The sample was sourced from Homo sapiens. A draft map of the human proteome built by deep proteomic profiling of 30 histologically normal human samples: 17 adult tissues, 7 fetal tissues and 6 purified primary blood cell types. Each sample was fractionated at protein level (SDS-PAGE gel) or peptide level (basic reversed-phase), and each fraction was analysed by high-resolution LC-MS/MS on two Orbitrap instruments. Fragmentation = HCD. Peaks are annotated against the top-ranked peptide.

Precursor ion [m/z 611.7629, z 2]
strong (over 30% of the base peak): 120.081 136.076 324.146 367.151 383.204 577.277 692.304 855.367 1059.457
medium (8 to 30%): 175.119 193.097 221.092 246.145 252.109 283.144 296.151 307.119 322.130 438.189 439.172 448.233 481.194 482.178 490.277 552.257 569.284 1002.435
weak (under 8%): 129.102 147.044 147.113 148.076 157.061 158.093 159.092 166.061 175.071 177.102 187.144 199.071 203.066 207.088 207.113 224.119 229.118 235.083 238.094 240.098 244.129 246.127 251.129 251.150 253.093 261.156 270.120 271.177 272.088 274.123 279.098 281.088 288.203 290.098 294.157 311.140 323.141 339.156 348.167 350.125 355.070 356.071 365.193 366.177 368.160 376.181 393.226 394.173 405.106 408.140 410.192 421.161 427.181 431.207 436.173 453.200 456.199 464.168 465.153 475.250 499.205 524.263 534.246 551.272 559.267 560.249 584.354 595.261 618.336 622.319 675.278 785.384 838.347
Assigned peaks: 175.119 = y_1+ +R, 288.203 = y_2+ +L, 448.233 = y_3+ +C[+57.0215], 577.277 = y_4+ +E, 692.304 = y_5+ +D, 855.367 = y_6+ +Y, 1002.435 = y_7+ +F, 1059.457 = y_8+ +G, 221.092 = b_2+ +YG, 368.160 = b_3+ +F, 158.093 = y_1-NH3+, 271.177 = y_2-NH3+, 431.207 = y_3-NH3+, 559.267 = y_4-H2O+, 560.249 = y_4-NH3+, 675.278 = y_5-NH3+, 838.347 = y_6-NH3+, 193.097 = a_2+, 246.127 = internal C[+57.0215]L-CO, 274.123 = internal C[+57.0215]L, 279.098 = internal YD, 283.144 = internal FY-CO, 311.140 = internal FY, 405.106 = internal DEC[+57.0215], 408.140 = internal YDE, 120.081 = immonium F, 136.076 = immonium Y
ID: YGFYDEC[+57.0215]LR (99%)
Elemental formula: C55H75N13O17S; Theoretical neutral mass: 1221.5125 Da; Precursor error: -1.0 ppm; Precursor neutral mass: 1221.511 Da